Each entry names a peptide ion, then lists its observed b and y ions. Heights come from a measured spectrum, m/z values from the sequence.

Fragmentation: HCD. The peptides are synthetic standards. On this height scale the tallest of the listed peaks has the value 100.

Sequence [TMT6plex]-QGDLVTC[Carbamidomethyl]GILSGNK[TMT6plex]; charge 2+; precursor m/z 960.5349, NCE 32
358.229 31 b(1)
376.276 24 y(1)
415.250 8 b(2)
490.319 10 y(2)
530.277 100 b(3)
547.340 28 y(3)
634.372 45 y(4)
643.361 41 b(4)
742.430 46 b(5)
747.456 33 y(5)
843.477 15 b(6)
860.540 7 y(6)
917.562 19 y(7)
1003.508 8 b(7)
1060.529 17 b(8)
1077.592 17 y(8)
1173.614 18 b(9)
1178.640 35 y(9)
1277.708 11 y(10)
1286.698 12 b(10)
1373.730 6 b(11)
1390.793 20 y(11)
1430.751 2 b(12)
1505.819 2 y(12)
1544.794 4 b(13)
1562.841 12 y(13)

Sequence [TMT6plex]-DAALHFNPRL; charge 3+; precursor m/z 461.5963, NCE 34
345.197 8 b(1)
369.211 27 b(5)^2+
385.256 20 y(3)
392.217 30 y(6)^2+
416.234 23 b(2)
442.745 5 b(6)^2+
448.759 2 y(7)^2+
487.271 95 b(3)
499.299 31 y(4)
499.766 9 b(7)^2+
519.796 2 y(9)^2+
600.355 100 b(4)
646.367 79 y(5)
737.414 3 b(5)
783.426 13 y(6)

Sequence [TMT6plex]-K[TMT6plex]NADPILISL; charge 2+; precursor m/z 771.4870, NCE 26
219.134 6 y(2)
332.218 2 y(3)
445.302 1 y(4)
492.798 2 b(5)^2+
549.340 28 b(6)^2+
605.882 99 b(7)^2+
655.439 7 y(6)
662.424 100 b(8)^2+
705.940 30 b(9)^2+
887.535 8 b(4)
1097.672 2 b(6)
1210.756 2 b(7)

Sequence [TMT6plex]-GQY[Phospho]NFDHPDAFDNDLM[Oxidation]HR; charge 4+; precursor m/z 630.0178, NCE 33
156.593 8 y(2)^2+
175.119 30 y(1)
230.110 7 y(3)^2+
286.652 29 y(4)^2+
287.192 3 b(1)
312.178 45 y(2)
344.166 13 y(5)^2+
401.187 26 y(6)^2+
415.250 12 b(2)
449.531 4 y(11)^3+
458.701 6 y(7)^2+
459.213 70 y(3)
495.218 13 y(12)^3+
567.753 7 y(9)^2+
572.297 21 y(4)
586.242 37 b(7)^2+
658.280 6 b(3)
673.793 41 y(11)^2+
687.324 19 y(5)
692.282 62 b(9)^2+
727.801 100 b(10)^2+
772.323 15 b(4)
801.335 54 b(11)^2+
858.848 86 b(12)^2+
915.870 21 b(13)^2+
916.394 28 y(7)
919.391 7 b(5)
973.383 61 b(14)^2+
1034.418 44 b(6)
1063.463 3 y(8)
1171.477 16 b(7)

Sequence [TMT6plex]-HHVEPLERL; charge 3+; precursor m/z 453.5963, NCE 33
132.102 3 y(1)
252.648 74 b(2)^2+
302.182 32 b(3)^2+
314.195 22 y(5)^2+
366.703 44 b(4)^2+
367.229 69 b(1)
415.230 5 b(5)^2+
417.246 9 y(3)
496.780 4 y(8)^2+
504.288 75 b(2)
530.330 10 y(4)
603.356 5 b(3)
614.343 1 b(8)^2+
627.382 100 y(5)
732.399 5 b(4)
756.425 36 y(6)
855.493 10 y(7)

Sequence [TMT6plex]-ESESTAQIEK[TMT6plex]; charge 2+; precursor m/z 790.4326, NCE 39
359.213 51 b(1)
376.276 100 y(1)
446.245 23 b(2)
505.318 57 y(2)
575.287 49 b(3)
618.402 30 y(3)
662.319 31 b(4)
746.461 20 y(4)
763.367 39 b(5)
817.498 30 y(5)
834.404 40 b(6)
918.546 15 y(6)
962.463 61 b(7)
1005.578 20 y(7)
1075.547 21 b(8)
1134.620 7 y(8)
1204.589 21 b(9)
1221.652 23 y(9)

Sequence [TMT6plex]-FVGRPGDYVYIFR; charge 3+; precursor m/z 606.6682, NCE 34
175.119 48 y(1)
322.187 5 y(2)
345.218 43 b(4)^2+
377.239 10 b(1)
435.271 5 y(3)
476.307 14 b(2)
479.769 100 b(7)^2+
533.328 10 b(3)
561.301 10 b(8)^2+
565.287 10 y(9)^2+
598.335 24 y(4)
610.835 24 b(9)^2+
671.849 5 y(11)^2+
692.367 67 b(10)^2+
697.403 19 y(5)
721.383 14 y(12)^2+
748.909 33 b(11)^2+
822.443 19 b(12)^2+
860.466 52 y(6)
1032.515 5 y(8)
1129.568 24 y(9)

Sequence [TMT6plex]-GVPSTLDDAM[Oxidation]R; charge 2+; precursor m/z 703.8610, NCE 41
175.119 49 y(1)
287.192 100 b(1)
386.260 93 b(2)
393.191 7 y(3)
483.313 2 b(3)
508.218 3 y(4)
570.345 12 b(4)
671.393 23 b(5)
784.477 5 b(6)
899.504 12 b(7)
1014.531 18 b(8)
1085.568 4 b(9)

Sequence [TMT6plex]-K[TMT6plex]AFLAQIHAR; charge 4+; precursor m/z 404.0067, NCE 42
175.119 35 y(1)
192.111 11 y(3)^2+
246.156 26 y(2)
294.218 16 b(1)^2+
329.736 49 b(2)^2+
383.215 32 y(3)
403.270 100 b(3)^2+
459.812 38 b(4)^2+
495.331 11 b(5)^2+
496.299 10 y(4)
559.360 2 b(6)^2+
587.428 3 b(1)
624.358 3 y(5)
658.465 3 b(2)
695.395 3 y(6)
805.534 4 b(3)
918.618 1 b(4)
989.655 1 b(5)

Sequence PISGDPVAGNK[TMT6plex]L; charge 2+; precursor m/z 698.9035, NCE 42
132.102 8 y(1)
211.144 65 b(2)
298.176 22 b(3)
355.198 14 b(4)
470.225 28 b(5)
489.360 32 y(2)
603.403 21 y(3)
660.424 74 y(4)
731.461 100 y(5)
830.530 19 y(6)
927.582 99 y(7)
1099.631 7 y(9)
1186.663 13 y(10)